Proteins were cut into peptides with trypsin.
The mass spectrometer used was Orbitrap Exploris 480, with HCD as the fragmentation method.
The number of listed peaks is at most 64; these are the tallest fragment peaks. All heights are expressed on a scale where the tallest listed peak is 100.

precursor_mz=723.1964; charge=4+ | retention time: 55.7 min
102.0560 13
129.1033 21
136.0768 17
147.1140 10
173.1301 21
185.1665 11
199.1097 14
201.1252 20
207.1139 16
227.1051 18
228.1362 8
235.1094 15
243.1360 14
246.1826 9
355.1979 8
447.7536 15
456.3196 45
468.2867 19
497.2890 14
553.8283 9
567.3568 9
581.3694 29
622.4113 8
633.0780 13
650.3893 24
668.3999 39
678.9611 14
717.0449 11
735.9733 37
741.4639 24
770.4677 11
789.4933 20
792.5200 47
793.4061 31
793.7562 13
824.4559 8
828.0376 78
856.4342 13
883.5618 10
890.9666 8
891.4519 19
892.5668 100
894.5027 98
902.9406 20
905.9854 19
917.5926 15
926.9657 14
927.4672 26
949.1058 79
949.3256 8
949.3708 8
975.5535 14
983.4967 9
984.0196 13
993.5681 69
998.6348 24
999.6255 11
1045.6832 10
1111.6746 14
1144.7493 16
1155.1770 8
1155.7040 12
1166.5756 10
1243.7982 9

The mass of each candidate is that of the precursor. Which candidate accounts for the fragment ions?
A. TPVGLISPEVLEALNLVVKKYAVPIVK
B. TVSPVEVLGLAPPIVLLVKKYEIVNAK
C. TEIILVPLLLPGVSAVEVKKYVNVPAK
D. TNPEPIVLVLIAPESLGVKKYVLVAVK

The answer is A.

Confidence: fairly confident, 90%
Also possible: PTVGLISPEVLEALNLVVKKYAVPIVK (doubtful, 10%)
Peak labels (first sequence): 102.0560 (E immonium), 129.1033 (y1-H2O), 136.0768 (Y immonium), 147.1140 (y1), 173.1301 (int. IS-CO), 199.1097 (b2), 201.1252 (int. IS), 207.1139 (int. YA-CO), 227.1051 (int. PE), 228.1362 (int. LN), 235.1094 (int. YA), 243.1360 (int. LE), 246.1826 (y2), 355.1979 (b4), 456.3196 (y4), 468.2867 (b5), 567.3568 (int. PVGLIS), 581.3694 (b6), 622.4113 (y11²⁺), 633.0780 (y17³⁺), 650.3893 (b7-H2O), 668.3999 (b7), 678.9611 (y12²⁺), 735.9733 (y13²⁺), 741.4639 (y20³⁺), 770.4677 (y21³⁺), 789.4933 (y7), 792.5200 (y14²⁺), 828.0376 (y15²⁺), 883.5618 (y16-H2O²⁺), 892.5668 (y16²⁺), 894.5027 (b9), 917.5926 (y8), 949.1058 (y17²⁺), 975.5535 (b10-H2O), 993.5681 (b10), 998.6348 (y18²⁺), 1045.6832 (y9), 1111.6746 (y20²⁺), 1144.7493 (y10), 1155.1770 (y21²⁺), 1243.7982 (y11)